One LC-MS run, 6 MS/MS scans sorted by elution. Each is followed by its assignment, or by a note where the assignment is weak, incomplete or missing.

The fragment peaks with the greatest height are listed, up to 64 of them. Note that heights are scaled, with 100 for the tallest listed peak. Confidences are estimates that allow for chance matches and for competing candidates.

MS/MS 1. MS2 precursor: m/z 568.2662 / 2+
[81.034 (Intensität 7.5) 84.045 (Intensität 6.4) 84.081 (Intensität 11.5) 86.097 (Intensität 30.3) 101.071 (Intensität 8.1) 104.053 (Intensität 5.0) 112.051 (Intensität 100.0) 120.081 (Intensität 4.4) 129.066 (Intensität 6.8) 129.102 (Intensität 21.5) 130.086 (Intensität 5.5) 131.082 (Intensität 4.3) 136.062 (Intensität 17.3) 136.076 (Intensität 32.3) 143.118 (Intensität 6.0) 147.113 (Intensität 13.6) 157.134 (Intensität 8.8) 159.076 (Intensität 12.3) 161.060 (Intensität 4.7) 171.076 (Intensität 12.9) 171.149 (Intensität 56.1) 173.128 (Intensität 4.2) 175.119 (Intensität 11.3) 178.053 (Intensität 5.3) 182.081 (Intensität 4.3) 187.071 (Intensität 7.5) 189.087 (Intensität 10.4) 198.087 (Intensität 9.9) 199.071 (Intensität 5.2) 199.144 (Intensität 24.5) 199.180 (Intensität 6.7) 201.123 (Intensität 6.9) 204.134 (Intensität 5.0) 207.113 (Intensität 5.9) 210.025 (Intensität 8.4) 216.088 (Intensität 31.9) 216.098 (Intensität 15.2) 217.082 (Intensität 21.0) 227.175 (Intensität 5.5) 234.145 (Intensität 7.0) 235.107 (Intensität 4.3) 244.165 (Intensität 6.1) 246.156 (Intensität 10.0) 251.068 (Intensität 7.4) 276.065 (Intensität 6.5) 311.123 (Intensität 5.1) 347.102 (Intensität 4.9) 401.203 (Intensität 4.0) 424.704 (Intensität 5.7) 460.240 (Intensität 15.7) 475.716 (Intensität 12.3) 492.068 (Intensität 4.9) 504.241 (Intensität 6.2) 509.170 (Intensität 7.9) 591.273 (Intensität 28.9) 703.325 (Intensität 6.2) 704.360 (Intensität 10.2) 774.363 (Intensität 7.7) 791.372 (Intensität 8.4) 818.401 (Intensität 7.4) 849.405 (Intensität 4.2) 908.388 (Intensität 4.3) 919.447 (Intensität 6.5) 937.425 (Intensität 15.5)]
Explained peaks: y1+ at 175.119 | y2+ at 246.156 | y4+ at 504.241 | y5+ at 591.273 | y6+ at 704.360 | y7+ at 818.401 | y8+ at 919.447 | b2+ at 217.082 | b2-H2O+ at 199.071 | a2+ at 189.087 | immonium E-H2O at 84.045 | immonium L/I at 86.097
Proposed sequence: TDTNLSEEAR
Estimated confidence: confident, 99%
Alternatives: none close
Explained intensity: 20%; Observed mass: 1134.518 Da

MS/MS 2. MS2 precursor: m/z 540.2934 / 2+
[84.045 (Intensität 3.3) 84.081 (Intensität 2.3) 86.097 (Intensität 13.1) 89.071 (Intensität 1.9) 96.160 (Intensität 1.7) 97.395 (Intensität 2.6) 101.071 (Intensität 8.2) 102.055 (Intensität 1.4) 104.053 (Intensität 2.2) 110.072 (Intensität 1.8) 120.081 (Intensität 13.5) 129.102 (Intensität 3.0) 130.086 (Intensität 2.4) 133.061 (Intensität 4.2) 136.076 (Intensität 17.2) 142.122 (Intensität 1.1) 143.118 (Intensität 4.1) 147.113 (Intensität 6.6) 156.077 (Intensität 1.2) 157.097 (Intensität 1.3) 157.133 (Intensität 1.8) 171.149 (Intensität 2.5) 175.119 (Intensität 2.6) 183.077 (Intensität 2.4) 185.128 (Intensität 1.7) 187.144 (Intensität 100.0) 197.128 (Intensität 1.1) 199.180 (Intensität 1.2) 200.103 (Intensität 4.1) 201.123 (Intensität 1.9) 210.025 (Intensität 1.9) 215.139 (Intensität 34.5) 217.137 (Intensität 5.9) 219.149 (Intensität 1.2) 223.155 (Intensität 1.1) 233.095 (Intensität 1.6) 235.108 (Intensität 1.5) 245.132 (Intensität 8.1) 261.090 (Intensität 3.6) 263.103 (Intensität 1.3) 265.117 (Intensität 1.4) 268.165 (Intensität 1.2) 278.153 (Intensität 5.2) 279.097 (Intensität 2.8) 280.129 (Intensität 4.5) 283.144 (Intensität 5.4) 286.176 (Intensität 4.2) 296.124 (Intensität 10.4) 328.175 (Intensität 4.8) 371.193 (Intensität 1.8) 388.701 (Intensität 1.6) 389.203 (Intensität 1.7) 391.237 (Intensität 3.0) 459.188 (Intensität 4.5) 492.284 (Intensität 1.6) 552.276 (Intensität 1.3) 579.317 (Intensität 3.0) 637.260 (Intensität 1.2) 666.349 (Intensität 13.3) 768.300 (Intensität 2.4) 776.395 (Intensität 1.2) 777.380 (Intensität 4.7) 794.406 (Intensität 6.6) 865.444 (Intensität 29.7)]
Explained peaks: y1+ at 147.113 | y2+ at 278.153 | y3+ at 391.237 | y4+ at 492.284 | y5+ at 579.317 | y6+ at 666.349 | y7+ at 794.406 | y8+ at 865.444 | b2+ at 215.139 | b3+ at 286.176 | y1-H2O+ at 129.102 | y1-NH3+ at 130.086 | y7-H2O+ at 776.395 | y7-NH3+ at 777.380 | y7-H2O++ at 388.701 | b2-H2O+ at 197.128 | b3-H2O+ at 268.165 | a2+ at 187.144 | int. LA-CO at 157.133 | int. LA at 185.128 | int. AQ at 200.103 | int. IM-CO at 217.137 | int. IM at 245.132 | int. SSTI at 389.203 | immonium Q-NH3 at 84.045 | immonium K-NH3 at 84.081 | immonium L/I at 86.097 | immonium Q at 101.071 | immonium M at 104.053
Proposed sequence: TLAQSSTIMK
Estimated confidence: leaning, 75%
Alternatives: something else, doubtful, 25%
Observed mass: 1078.572 Da

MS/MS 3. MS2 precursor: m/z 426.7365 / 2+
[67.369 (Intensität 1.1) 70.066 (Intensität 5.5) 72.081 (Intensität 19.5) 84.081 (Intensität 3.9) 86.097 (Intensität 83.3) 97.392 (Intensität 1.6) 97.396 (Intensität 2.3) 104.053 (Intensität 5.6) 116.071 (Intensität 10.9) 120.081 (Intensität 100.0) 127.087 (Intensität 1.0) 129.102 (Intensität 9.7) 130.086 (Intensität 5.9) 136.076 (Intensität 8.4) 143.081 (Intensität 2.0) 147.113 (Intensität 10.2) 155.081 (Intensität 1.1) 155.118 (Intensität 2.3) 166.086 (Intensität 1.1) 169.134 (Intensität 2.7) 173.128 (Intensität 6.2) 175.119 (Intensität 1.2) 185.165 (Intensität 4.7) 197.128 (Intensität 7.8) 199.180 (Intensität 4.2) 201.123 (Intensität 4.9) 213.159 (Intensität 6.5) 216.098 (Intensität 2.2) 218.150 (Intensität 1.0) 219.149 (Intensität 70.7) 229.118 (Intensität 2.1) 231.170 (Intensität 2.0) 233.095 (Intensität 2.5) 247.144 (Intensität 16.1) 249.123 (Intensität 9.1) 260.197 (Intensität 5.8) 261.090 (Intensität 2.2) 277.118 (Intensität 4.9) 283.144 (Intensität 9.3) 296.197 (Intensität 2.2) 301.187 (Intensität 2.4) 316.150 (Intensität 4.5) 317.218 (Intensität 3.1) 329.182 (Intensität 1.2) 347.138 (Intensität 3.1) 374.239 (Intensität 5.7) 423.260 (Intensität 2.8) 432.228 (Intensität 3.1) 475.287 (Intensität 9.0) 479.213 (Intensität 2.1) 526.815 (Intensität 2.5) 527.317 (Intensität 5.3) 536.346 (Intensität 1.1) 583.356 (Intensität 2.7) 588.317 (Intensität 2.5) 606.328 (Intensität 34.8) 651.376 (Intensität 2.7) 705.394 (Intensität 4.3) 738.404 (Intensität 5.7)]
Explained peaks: y1+ at 147.113 | y2+ at 260.197 | y3+ at 317.218 | y4+ at 374.239 | y5+ at 475.287 | y6+ at 606.328 | y7+ at 705.394 | b2+ at 247.144 | y1-H2O+ at 129.102 | y1-NH3+ at 130.086 | y6-H2O+ at 588.317 | a2+ at 219.149 | int. TGG at 216.098 | int. MT at 233.095 | int. TGGL at 329.182 | int. MTGG at 347.138 | immonium V at 72.081 | immonium K-NH3 at 84.081 | immonium L/I at 86.097 | immonium M at 104.053 | immonium F at 120.081
Proposed sequence: FVMTGGLK
Estimated confidence: confident, 99%
Alternatives: none close
Explained intensity: 74%; Observed mass: 851.458 Da

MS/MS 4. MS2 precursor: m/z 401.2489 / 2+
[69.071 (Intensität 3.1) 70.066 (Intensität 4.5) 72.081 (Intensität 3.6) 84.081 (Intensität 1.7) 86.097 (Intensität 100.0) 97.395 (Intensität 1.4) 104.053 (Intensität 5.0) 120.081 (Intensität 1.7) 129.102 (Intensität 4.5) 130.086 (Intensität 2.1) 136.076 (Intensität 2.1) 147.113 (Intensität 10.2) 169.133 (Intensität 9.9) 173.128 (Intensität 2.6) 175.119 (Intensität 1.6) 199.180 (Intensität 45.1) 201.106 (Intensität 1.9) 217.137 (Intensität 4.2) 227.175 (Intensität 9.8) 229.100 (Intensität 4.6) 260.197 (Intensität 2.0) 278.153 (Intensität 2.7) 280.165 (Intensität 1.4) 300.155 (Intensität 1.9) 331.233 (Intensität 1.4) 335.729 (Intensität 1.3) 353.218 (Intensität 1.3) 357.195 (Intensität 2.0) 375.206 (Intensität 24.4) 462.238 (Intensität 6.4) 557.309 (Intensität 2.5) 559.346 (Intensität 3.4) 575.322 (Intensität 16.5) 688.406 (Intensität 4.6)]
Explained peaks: y1+ at 147.113 | y2+ at 278.153 | y3+ at 375.206 | y4+ at 462.238 | y5+ at 575.322 | y6+ at 688.406 | b2+ at 227.175 | y1-H2O+ at 129.102 | y1-NH3+ at 130.086 | y3-H2O+ at 357.195 | y5-H2O+ at 557.309 | a2+ at 199.180 | int. PM-CO at 201.106 | int. PM at 229.100 | immonium P at 70.066 | immonium K-NH3 at 84.081 | immonium L/I at 86.097 | immonium M at 104.053
Proposed sequence: IILSPMK
Estimated confidence: confident, 99%
Alternatives: none close
Explained intensity: 85%; Observed mass: 800.483 Da

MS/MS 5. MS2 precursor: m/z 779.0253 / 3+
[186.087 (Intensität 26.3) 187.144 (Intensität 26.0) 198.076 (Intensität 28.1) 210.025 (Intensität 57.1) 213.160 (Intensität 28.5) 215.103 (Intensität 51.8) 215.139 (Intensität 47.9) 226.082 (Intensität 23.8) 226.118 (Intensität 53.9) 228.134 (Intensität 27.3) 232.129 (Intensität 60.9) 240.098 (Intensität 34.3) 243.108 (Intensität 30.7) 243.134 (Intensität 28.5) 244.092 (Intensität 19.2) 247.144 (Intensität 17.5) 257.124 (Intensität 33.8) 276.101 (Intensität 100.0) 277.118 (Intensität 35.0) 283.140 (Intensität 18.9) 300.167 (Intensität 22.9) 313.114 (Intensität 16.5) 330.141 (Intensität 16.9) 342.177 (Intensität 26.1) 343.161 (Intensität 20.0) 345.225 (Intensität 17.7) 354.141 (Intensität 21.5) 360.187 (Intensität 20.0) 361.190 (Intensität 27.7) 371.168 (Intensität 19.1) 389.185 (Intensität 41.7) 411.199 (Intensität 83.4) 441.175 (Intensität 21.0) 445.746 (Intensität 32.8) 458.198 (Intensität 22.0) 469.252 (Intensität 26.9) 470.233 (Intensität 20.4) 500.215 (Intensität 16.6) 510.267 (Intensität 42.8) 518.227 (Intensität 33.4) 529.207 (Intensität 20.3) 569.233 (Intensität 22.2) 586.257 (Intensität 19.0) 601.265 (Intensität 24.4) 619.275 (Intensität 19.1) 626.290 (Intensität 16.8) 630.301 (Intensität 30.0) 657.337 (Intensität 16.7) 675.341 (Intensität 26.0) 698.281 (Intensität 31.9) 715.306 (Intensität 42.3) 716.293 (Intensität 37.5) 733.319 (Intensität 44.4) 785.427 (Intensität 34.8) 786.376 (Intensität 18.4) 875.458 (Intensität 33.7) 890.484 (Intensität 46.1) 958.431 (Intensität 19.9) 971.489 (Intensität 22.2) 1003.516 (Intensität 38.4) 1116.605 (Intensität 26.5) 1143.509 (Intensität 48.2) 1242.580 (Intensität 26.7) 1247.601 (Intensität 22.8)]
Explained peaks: y2+ at 232.129 | y3+ at 360.187 | b3+ at 276.101 | b4+ at 389.185 | b5+ at 518.227 | b6+ at 619.275 | b7+ at 733.319 | b9+ at 958.431 | b11+ at 1143.509 | b12+ at 1242.580 | y2-NH3+ at 215.103 | y3-H2O+ at 342.177 | y3-NH3+ at 343.161 | y4-H2O+ at 470.233 | b5-H2O+ at 500.215 | b6-H2O+ at 601.265 | b7-H2O+ at 715.306 | b7-NH3+ at 716.293 | a4+ at 361.190 | int. PQG at 283.140 | int. SNQ at 330.141 | int. NQQ at 371.168 | int. PQGQ at 411.199 | int. SNQQ at 458.198 | int. PQGQV at 510.267 | int. PQGQVF at 657.337
Proposed sequence: SGMLETNPQGQVFESNQQQNV
Estimated confidence: confident, 99%
Alternatives: none close
Explained intensity: 45%; Observed mass: 2334.054 Da

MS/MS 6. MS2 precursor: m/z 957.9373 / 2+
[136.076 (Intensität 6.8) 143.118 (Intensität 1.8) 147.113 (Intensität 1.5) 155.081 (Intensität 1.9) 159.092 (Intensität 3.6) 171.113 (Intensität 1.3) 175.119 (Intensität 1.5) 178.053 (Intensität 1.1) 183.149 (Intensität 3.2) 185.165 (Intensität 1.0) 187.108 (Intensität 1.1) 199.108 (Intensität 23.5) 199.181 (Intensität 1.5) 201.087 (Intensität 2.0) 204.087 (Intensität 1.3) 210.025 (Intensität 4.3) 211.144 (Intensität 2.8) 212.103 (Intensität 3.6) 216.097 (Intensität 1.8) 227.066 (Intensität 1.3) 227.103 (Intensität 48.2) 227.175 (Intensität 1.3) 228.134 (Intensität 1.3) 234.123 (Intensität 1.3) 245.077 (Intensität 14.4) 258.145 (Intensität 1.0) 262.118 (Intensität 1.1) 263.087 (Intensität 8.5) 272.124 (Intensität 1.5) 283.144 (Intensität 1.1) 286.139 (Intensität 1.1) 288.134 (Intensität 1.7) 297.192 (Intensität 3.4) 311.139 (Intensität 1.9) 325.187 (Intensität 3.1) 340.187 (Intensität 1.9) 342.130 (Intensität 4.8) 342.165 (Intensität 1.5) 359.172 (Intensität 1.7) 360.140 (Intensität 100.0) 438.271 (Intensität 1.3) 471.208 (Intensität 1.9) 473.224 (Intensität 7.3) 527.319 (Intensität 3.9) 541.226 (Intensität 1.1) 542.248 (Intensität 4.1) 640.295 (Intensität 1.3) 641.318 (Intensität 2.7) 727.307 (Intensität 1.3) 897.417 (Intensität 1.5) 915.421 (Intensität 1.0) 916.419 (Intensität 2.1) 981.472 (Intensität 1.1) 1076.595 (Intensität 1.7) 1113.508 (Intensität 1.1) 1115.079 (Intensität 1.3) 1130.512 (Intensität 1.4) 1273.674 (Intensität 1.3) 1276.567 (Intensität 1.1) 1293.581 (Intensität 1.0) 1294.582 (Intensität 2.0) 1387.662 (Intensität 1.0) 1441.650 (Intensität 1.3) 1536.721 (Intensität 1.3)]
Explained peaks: y2+ at 263.087 | y3+ at 360.140 | y4+ at 473.224 | b3+ at 272.124 | b9+ at 915.421 | b11+ at 1130.512 | b12+ at 1293.581 | y2-H2O+ at 245.077 | y3-H2O+ at 342.130 | b7-H2O+ at 640.295 | b9-H2O+ at 897.417 | a2+ at 187.108 | int. GI-CO at 143.118 | int. GI at 171.113 | int. LP-CO at 183.149 | int. PE-CO at 199.108 | int. LP at 211.144 | int. SQ at 216.097 | int. PE at 227.103 | int. YF-CO at 283.144 | int. DGI at 286.139 | int. TW at 288.134 | int. YF at 311.139 | int. LPE at 340.187 | int. TWA at 359.172 | immonium Y at 136.076 | immonium W at 159.092 | b9+ isotope at 916.419 | b12+ isotope at 1294.582
Proposed sequence: VDGIDGTWASQYFLPED selected as M+2
Estimated confidence: fairly confident, 90%
Alternatives: none close
Explained intensity: 80%; Observed mass: 1913.860 Da (M+2 peak)

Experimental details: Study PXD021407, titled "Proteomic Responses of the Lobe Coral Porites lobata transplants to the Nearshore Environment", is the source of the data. The sample was sourced from Porites lobata. Experimental condition: material: coral fragment; extract: host S9 post-mitochondrial protein fraction, tryptic digest. The digesting enzyme was trypsin. Data were collected with HCD fragmentation on Q Exactive.